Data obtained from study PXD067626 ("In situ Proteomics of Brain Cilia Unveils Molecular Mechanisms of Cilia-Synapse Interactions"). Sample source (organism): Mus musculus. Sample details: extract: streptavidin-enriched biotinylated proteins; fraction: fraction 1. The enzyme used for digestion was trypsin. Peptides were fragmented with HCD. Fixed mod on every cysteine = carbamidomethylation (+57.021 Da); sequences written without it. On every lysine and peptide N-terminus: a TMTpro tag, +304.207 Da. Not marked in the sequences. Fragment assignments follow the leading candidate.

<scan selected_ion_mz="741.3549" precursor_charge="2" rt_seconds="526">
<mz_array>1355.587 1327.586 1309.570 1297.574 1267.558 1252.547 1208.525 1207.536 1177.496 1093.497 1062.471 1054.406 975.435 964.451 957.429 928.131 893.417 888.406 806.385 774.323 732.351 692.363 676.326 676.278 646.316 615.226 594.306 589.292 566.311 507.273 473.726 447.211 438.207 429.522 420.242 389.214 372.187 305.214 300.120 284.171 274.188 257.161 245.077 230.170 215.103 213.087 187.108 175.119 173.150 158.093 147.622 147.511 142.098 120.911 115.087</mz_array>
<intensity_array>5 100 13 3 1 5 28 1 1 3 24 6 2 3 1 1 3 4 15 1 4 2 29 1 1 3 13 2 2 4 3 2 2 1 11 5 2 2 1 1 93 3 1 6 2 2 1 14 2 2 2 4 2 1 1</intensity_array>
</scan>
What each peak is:
- y2, 274.188
- y6, 676.326
- b9, 1208.525
- y10, 1062.471
- b5, 806.385
- y1, 175.119
- b3, 594.306
- b1, 420.242
- y3, 389.214
- y8, 888.406
- b2, 507.273
- parent-H2O++, 732.351
- b8, 1093.497
- b6, 893.417
- internal-PDSAED, 615.226
- y2-NH3, 257.161
- b7, 964.451
- y1-NH3, 158.093
- a3, 566.311
- y9, 975.435
- internal-PD, 213.087
- internal-DV, 215.103
- y3-NH3, 372.187
- y5, 589.292
- intact tag, 305.214
- y7-NH3, 774.323
- internal-SPD, 300.120
- internal-ED, 245.077
- internal-DV-CO, 187.108
- y9-H2O, 957.429
Best match: DSSPDSAEDVR
Confidence: secure, 99%
Explained intensity: 63%; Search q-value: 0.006; Order taken from the database: P4-D5